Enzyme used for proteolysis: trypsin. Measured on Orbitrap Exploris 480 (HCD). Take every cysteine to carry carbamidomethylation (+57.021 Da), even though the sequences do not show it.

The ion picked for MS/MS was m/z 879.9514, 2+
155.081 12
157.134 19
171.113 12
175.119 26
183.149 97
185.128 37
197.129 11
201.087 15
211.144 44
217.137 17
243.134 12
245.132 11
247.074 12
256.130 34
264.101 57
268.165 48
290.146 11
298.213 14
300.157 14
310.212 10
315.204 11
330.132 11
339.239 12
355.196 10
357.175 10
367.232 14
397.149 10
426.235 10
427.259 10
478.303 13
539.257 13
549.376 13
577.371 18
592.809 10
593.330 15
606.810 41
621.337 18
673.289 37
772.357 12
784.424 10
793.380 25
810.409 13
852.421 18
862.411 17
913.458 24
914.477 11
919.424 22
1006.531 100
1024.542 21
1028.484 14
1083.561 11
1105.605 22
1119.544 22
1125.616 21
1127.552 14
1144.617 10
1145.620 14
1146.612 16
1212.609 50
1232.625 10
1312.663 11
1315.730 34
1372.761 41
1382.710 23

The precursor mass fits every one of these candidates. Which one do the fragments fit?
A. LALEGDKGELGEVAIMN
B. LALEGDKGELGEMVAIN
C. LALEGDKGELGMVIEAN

Candidate A.

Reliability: 99%
Annotation:
| m/z | ion |
|---|---|
| 157.134 | a2 |
| 185.128 | b2 |
| 247.074 | y2-NH3 |
| 264.101 | y2 |
| 298.213 | b3 |
| 300.157 | int LEG |
| 357.175 | int GELG |
| 427.259 | b4 |
| 606.810 | b12++ |
| 784.424 | b8 |
| 913.458 | b9 |
| 1083.561 | b11 |
| 1212.609 | b12 |
| 1382.710 | b14 |